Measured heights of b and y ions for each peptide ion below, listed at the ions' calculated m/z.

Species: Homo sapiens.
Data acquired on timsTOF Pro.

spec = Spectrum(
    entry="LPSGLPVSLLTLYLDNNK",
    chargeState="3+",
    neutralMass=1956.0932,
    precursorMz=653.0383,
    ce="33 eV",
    mz_array=[355.198, 468.282, 490.226, 565.334, 603.310, 664.403, 751.435, 766.373, 864.519, 879.457, 977.603, 980.505, 1191.735],
    intensity_array=[27.91, 25.20, 37.21, 37.60, 100.00, 91.85, 28.69, 70.56, 15.11, 21.31, 17.83, 26.37, 13.56],
    annotation=["b4", "b5", "y4", "b6", "y5", "b7", "b8", "y6", "b9", "y7", "b10", "y8", "b12"]
)

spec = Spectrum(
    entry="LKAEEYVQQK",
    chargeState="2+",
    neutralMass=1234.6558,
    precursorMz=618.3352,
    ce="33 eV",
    mz_array=[403.230, 502.298, 665.362, 734.372, 961.499, 994.484],
    intensity_array=[50.59, 18.30, 100.00, 31.71, 38.40, 31.10],
    annotation=["y3", "y4", "y5", "b6", "b8", "y8"]
)

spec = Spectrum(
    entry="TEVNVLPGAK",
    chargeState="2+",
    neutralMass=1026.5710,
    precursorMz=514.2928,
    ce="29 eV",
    mz_array=[231.098, 275.171, 330.166, 372.224, 444.209, 485.308, 543.277, 584.377, 656.361, 698.420, 797.488, 926.531],
    intensity_array=[43.12, 26.20, 33.11, 100.00, 33.45, 73.44, 22.75, 21.73, 25.85, 92.43, 48.63, 37.23],
    annotation=["b2", "y3", "b3", "y4", "b4", "y5", "b5", "y6", "b6", "y7", "y8", "y9"]
)

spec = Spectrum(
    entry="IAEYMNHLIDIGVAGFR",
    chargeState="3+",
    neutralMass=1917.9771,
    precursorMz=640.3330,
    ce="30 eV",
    mz_array=[379.209, 430.192, 450.246, 606.336, 656.362, 719.420, 803.414, 834.447, 859.377, 867.935, 903.454, 947.531, 972.461, 1060.615, 1085.545, 1197.674, 1200.572, 1370.677],
    intensity_array=[61.57, 70.61, 79.64, 47.46, 48.02, 53.12, 57.08, 100.00, 19.21, 53.12, 48.58, 91.50, 42.94, 28.25, 28.25, 46.90, 14.12, 38.99],
    annotation=["y3", "b7^2", "y4", "y6", "y12^2", "y7", "y14^2", "y8", "b7", "y15^2", "y16^2", "y9", "b8", "y10", "b9", "y11", "b10", "b12"]
)

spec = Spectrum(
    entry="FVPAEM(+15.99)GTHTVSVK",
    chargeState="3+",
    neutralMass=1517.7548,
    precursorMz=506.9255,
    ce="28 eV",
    mz_array=[247.144, 432.282, 488.250, 552.771, 636.816, 670.388, 748.333, 828.457, 975.493, 1104.535, 1175.573],
    intensity_array=[39.53, 22.53, 49.41, 70.36, 100.00, 24.90, 37.55, 24.90, 25.29, 12.26, 4.35],
    annotation=["b2", "y4", "y9^2", "y10^2", "y12^2", "y6", "b7", "y8", "y9", "y10", "y11"]
)

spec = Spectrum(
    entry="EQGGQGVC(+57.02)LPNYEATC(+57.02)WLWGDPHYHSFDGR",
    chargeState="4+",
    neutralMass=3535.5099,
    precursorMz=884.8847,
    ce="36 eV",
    mz_array=[258.108, 372.151, 494.236, 558.255, 644.279, 656.300, 718.327, 737.318, 793.860, 816.331, 881.390, 929.415, 966.915, 1017.439, 1052.958, 1115.502, 1117.479, 1140.510, 1199.011, 1304.559, 1361.101],
    intensity_array=[64.75, 46.14, 53.22, 58.98, 58.98, 42.94, 50.63, 100.00, 71.78, 44.87, 18.59, 57.03, 62.84, 66.65, 81.40, 22.44, 48.07, 39.11, 74.37, 47.44, 69.87],
    annotation=["b2", "b4", "y4", "y9^2", "y11^2", "b7", "y6", "y12^2", "y13^2", "b8", "y7", "b9", "y15^2", "y16^2", "y17^2", "y9", "y18^2", "b11", "y19^2", "y21^2", "y22^2"]
)

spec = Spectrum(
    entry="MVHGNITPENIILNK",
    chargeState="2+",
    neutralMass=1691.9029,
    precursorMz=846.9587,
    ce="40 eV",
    mz_array=[368.175, 487.324, 539.240, 600.408, 652.324, 714.451, 753.371, 940.546, 1041.594, 1093.510, 1319.678, 1325.742, 1462.801],
    intensity_array=[58.25, 45.31, 27.34, 64.75, 100.00, 53.96, 89.94, 52.54, 51.81, 51.07, 54.69, 22.30, 33.81],
    annotation=["b3", "y4", "b5", "y5", "b6", "y6", "b7", "y8", "y9", "b10", "b12", "y12", "y13"]
)

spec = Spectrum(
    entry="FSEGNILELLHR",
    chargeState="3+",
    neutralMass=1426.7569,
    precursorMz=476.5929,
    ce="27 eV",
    mz_array=[535.215, 538.346, 648.299, 667.389, 780.473],
    intensity_array=[37.01, 74.80, 44.09, 68.51, 100.00],
    annotation=["b5", "y4", "b6", "y5", "y6"]
)